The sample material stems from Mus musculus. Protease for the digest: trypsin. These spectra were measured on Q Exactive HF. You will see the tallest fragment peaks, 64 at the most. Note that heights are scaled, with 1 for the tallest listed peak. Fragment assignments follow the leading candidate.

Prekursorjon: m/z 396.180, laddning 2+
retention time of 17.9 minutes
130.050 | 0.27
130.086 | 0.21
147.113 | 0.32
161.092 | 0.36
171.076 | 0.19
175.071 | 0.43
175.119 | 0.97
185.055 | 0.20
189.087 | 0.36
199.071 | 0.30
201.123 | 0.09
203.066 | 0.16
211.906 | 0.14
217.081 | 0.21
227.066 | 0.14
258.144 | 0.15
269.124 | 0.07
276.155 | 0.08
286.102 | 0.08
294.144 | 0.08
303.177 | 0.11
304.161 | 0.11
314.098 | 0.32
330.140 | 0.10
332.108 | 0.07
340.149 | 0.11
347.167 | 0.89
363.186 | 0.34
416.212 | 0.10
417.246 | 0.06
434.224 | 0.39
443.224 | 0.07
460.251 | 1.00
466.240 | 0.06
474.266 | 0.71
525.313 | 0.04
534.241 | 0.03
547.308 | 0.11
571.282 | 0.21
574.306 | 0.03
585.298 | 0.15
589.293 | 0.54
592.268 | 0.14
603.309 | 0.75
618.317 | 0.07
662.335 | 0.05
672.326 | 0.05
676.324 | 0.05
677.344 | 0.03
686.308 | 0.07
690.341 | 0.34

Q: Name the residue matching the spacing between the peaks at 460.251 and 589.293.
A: Measured gap 129.042 versus residue mass 129.043: a match to glutamate (E).

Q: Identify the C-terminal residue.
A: Arginine, i.e. R.

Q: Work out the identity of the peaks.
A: 175.12 [y1]; 347.17 [y3]; 460.25 [y4]; 589.29 [y5]; 676.32 [y6]; 203.07 [b2]; 332.11 [b3]; 330.14 [y3-NH3]; 443.22 [y4-NH3]; 571.28 [y5-H2O]; 185.06 [b2-H2O]; 314.10 [b3-H2O]; 175.07 [a2]; 189.09 [SE-CO internal]; 199.07 [SE-H2O internal]; 217.08 [SE internal]

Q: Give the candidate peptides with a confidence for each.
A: DSELGDR - 95%
Probably co-isolated: EDLASEK, charge 2, m/z 396.19; its peaks: 147.11 [y1]; 276.16 [y2]; 363.19 [y3]; 434.22 [y4]; 547.31 [y5]; 662.34 [y6]